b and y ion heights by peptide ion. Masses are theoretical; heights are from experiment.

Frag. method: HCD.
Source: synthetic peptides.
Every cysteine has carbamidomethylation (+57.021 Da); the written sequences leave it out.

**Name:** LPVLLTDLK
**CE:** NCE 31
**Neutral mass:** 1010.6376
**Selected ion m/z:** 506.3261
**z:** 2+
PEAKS
147.11 <17> y1,
211.14 <20> b2,
260.20 <43> y2,
310.21 <20> b3,
375.22 <3> y3,
423.30 <10> b4,
449.78 <100> y8++,
476.27 <10> y4,
536.38 <3> b5,
589.36 <24> y5,
702.44 <52> y6,
752.46 <10> b7,
801.51 <37> y7,
898.56 <21> y8

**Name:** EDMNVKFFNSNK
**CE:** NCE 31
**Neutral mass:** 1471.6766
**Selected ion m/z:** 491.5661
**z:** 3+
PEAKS
147.11 <18> y1,
245.08 <12> b2,
261.16 <19> y2,
305.15 <3> y5++,
348.19 <32> y3,
378.69 <3> y6++,
442.73 <63> y7++,
462.23 <65> y4,
492.27 <47> y8++,
549.29 <62> y9++,
609.30 <60> y5,
614.81 <31> y10++,
672.32 <16> y11++,
756.37 <100> y6,
884.46 <30> y7,
983.53 <5> y8,
1097.57 <2> y9

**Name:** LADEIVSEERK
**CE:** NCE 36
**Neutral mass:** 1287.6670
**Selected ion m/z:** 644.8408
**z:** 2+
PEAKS
147.11 <43> y1,
185.13 <22> b2,
300.16 <29> b3,
303.21 <9> y2,
374.20 <1> y6++,
429.20 <26> b4,
430.75 <2> y7++,
432.26 <19> y3,
542.28 <2> b5,
552.78 <2> y9++,
561.30 <26> y4,
648.33 <100> y5,
747.40 <80> y6,
860.48 <28> y7,
989.53 <13> y8,
1104.55 <24> y9,
1175.59 <8> y10

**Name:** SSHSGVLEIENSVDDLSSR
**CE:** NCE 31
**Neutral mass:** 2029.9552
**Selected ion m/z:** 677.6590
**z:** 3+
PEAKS
175.12 <11> y1,
262.15 <6> y2,
312.13 <7> b3,
334.67 <2> b7++,
349.18 <20> y3,
455.74 <5> b9++,
456.18 <6> b5,
462.27 <32> y4,
520.26 <3> b10++,
555.25 <35> b6,
577.29 <34> y5,
620.79 <7> b12++,
668.34 <28> b7,
692.32 <100> y6,
791.39 <39> y7,
797.38 <86> b8,
860.42 <3> y16++,
878.42 <29> y8,
910.46 <25> b9,
992.46 <37> y9,
1039.51 <14> b10,
1121.51 <14> y10,
1153.55 <2> b11,
1234.59 <2> y11,
1240.58 <2> b12

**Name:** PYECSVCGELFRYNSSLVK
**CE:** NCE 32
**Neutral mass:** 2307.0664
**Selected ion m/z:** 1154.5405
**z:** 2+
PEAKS
147.11 <26> y1,
246.18 <26> y2,
261.12 <76> b2,
390.17 <100> b3,
446.30 <10> y4,
533.33 <10> y5,
550.20 <40> b4,
637.23 <23> b5,
647.37 <10> y6,
736.30 <10> b6,
786.90 <8> y13++,
810.44 <14> y7,
831.36 <9> b13++,
888.38 <10> b14++,
931.90 <10> b15++,
959.96 <18> y16++,
966.54 <12> y8,
975.41 <12> b16++,
1024.48 <29> y17++,
1082.39 <12> b9,
1106.01 <22> y18++,
1113.61 <18> y9,
1226.69 <20> y10,
1412.75 <44> y12,
1498.65 <11> b12,
1572.78 <72> y13,
1671.85 <21> y14,
1758.88 <20> y15,
1918.92 <9> y16

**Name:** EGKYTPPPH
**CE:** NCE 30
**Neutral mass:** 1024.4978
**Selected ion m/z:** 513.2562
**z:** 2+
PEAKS
156.08 <23> y1,
253.13 <29> y2,
315.17 <7> b3,
350.18 <46> y3,
387.20 <5> b7++,
420.22 <7> y7++,
447.24 <100> y4,
448.73 <10> y8++,
478.23 <15> b4,
548.28 <24> y5,
579.28 <14> b5,
676.33 <6> b6,
711.35 <8> y6,
773.38 <5> b7,
870.44 <4> b8

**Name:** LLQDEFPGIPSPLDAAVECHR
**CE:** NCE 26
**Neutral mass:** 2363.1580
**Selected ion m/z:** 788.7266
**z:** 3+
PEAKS
175.12 <3> y1,
227.18 <8> b2,
355.23 <7> b3,
470.26 <4> b4,
472.21 <3> y3,
584.28 <16> y10++,
599.30 <7> b5,
601.25 <5> y4,
627.80 <2> y11++,
676.32 <62> y12++,
700.32 <5> y5,
732.87 <4> y13++,
746.37 <8> b6,
761.38 <5> y14++,
771.36 <6> y6,
809.90 <100> y15++,
842.39 <6> y7,
883.44 <27> y16++,
900.45 <3> b8,
947.96 <3> y17++,
957.42 <6> y8,
1005.47 <8> y18++,
1013.53 <7> b9,
1069.50 <4> y19++,
1070.50 <3> y9,
1167.56 <6> y10,
1254.59 <2> y11,
1351.64 <18> y12